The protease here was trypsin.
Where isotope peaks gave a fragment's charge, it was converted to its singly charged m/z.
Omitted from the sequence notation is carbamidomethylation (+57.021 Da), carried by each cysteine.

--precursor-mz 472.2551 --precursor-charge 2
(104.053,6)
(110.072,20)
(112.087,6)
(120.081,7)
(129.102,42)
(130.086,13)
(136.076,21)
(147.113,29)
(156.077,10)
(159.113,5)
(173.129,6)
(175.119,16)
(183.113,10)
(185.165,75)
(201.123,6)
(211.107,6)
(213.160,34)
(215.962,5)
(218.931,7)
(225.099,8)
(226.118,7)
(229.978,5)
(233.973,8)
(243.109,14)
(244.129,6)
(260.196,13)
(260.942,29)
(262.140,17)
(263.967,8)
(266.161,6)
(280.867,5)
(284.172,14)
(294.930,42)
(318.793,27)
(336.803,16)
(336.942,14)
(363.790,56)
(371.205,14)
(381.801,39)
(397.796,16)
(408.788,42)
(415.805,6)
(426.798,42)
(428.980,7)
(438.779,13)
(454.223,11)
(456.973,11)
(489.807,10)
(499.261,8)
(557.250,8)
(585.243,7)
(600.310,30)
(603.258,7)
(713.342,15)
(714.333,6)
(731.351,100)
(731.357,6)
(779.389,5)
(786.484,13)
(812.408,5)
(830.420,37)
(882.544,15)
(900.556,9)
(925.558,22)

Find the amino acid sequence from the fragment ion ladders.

The 2+ precursor at m/z 472.2551 corresponds to a neutral mass of 942.496 Da.

y series, read from the C-terminus, beginning at water plus a proton (19.018):
y1 147.113: +128.095 = K
y2 284.172: +137.059 = H
y3 371.205: +87.033 = S
y4 499.261: +128.056 = Q
y5 600.310: +101.049 = T
y6 731.351: +131.041 = M
y7 830.420: +99.069 = V
From the last y ion to the whole peptide (MH+): 113.08 = L/I

For the matched peptide, IVMTQSHK, the calculated mass is 942.496 Da. The mass differences alone cannot distinguish L from I.

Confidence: confident
Marked peaks:
y1 +K: 147.113
y2 +H: 284.172
y3 +S: 371.205
y4 +Q: 499.261
y5 +T: 600.310
y6 +M: 731.351
y7 +V: 830.420
b2 +IV: 213.160
y1-H2O: 129.102
y1-NH3: 130.086
y2-H2O: 266.161
y6-H2O: 713.342
y7-H2O: 812.408
b7-H2O: 779.389
a2: 185.165
immonium M: 104.053
immonium H: 110.072